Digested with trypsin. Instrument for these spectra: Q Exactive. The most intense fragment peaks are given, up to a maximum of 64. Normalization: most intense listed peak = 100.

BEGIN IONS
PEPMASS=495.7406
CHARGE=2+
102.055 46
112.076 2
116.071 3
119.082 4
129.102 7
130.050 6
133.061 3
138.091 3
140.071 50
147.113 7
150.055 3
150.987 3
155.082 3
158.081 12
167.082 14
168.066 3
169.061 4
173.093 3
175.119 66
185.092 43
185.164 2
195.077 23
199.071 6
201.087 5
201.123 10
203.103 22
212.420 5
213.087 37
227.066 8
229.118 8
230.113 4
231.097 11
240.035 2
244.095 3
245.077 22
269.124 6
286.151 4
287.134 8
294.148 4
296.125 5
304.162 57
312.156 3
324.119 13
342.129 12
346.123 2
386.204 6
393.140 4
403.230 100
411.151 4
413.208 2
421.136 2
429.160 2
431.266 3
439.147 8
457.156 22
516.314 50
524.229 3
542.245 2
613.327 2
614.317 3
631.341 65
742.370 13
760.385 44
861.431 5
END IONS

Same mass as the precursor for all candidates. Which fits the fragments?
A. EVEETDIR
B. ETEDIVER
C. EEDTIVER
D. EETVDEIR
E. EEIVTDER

Which one? B, ETEDIVER. Totals of matched b and y ions: 4 for A, 8 for B, 5 for C, 3 for D and 3 for E.

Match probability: 99%
Annotation: 102.06 (a1), 175.12 (y1), 201.12 (int DI-CO), 203.10 (a2), 213.09 (b2-H2O), 227.07 (int ED-H2O), 229.12 (int DI), 231.10 (b2), 245.08 (int ED), 286.15 (y2-H2O), 287.13 (y2-NH3), 304.16 (y2), 342.13 (b3-H2O), 346.12 (int TED), 386.20 (y3-NH3), 403.23 (y3), 457.16 (b4-H2O), 516.31 (y4), 613.33 (y5-H2O), 614.32 (y5-NH3), 631.34 (y5), 742.37 (y6-H2O), 760.39 (y6), 861.43 (y7)